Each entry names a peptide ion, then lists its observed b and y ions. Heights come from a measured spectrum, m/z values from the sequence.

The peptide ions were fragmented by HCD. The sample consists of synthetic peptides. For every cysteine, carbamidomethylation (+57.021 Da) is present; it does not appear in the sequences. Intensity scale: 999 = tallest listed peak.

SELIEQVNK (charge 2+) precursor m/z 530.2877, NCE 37
147.1128/72 y1; 217.0819/999 b2; 261.1557/343 y2; 330.1660/204 b3; 360.2242/189 y3; 365.7083/6 y6++; 443.2500/10 b4; 488.2827/90 y4; 572.2926/3 b5; 617.3253/239 y5;
700.3512/1 b6; 730.4094/157 y6; 799.4196/1 b7; 843.4935/99 y7; 972.5360/2 y8

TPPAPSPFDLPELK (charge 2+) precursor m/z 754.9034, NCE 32
147.1128/105 y1; 199.1077/600 b2; 260.1969/238 y2; 296.1605/284 b3; 367.1976/383 b4; 389.2395/16 y3; 464.2504/12 b5; 479.7658/223 y8++; 486.2922/499 y4; 523.2819/35 y9++;
551.2824/24 b6; 571.8082/215 y10++; 599.3763/400 y5; 607.3268/49 y11++; 655.8531/103 y12++; 704.3796/999 y13++; 714.4033/74 y6; 861.4716/28 y7; 910.4305/30 b9; 958.5244/295 y8;
1023.5146/40 b10; 1045.5564/82 y9; 1120.5674/8 b11; 1142.6093/696 y10; 1213.6464/128 y11; 1249.6100/19 b12; 1310.6991/711 y12; 1362.6940/7 b13

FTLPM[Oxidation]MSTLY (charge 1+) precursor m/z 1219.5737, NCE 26
606.2956/53 b5; 614.2854/24 y5; 737.3361/113 b6; 824.3681/110 b7; 858.3736/999 y7; 925.4158/105 b8; 971.4576/143 y8; 1038.4999/169 b9